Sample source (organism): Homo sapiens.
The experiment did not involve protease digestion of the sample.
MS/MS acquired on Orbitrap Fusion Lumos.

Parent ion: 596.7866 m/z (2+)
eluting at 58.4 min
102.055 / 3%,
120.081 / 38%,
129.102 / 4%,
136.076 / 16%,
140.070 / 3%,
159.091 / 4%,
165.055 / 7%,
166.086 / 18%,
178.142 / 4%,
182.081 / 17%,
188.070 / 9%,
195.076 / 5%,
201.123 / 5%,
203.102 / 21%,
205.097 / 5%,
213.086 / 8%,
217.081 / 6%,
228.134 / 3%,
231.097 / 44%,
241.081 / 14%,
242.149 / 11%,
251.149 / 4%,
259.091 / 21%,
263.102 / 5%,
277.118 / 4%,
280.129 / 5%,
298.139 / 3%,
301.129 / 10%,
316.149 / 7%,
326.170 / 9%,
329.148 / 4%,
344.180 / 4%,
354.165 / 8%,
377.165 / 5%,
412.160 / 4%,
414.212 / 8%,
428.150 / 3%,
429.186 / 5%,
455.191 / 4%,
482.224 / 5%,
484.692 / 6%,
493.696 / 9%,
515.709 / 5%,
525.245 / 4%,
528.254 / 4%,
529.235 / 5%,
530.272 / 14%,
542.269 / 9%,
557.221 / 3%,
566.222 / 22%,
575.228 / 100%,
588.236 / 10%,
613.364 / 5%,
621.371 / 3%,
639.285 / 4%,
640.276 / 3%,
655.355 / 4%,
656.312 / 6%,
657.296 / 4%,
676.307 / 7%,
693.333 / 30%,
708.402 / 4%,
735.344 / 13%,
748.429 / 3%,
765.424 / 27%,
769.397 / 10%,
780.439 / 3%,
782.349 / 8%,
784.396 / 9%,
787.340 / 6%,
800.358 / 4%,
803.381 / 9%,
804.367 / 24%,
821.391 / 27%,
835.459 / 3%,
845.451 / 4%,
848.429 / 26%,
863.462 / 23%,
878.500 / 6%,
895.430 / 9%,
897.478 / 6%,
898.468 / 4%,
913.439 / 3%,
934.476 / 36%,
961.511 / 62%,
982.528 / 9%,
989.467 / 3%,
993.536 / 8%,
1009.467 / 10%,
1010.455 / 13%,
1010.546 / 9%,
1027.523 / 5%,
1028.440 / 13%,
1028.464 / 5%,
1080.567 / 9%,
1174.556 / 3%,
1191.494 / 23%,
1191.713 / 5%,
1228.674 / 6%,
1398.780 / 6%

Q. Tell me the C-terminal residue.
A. Phenylalanine (F).

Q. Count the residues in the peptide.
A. Residues: 9.

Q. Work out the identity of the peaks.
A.
166.09  y1
280.13  y2
530.27  y4
693.33  y5
821.39  y6
934.48  y7
259.09  b2
800.36  b6
913.44  b7
263.10  y2-NH3
676.31  y5-NH3
804.37  y6-NH3
241.08  b2-H2O
354.17  b3-H2O
482.22  b4-H2O
782.35  b6-H2O
895.43  b7-H2O
1009.47  b8-H2O
1010.46  b8-NH3
102.06  a1
231.10  a2
344.18  a3
414.21  internal-YHL
429.19  internal-QYH
528.25  internal-YHLN
542.27  internal-IQYH
120.08  imm. F
136.08  imm. Y

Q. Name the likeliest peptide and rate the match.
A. EEIQYHLNF
Probability correct: 99%
Other contenders: none
Likely co-fragmented peptide: LSDIGSGIRYL, charge 2, m/z 597.33; its peaks: b2 201.12, b3 316.15, y5 621.37, y6 708.40, y7 765.42, y9 993.54, y10 1080.57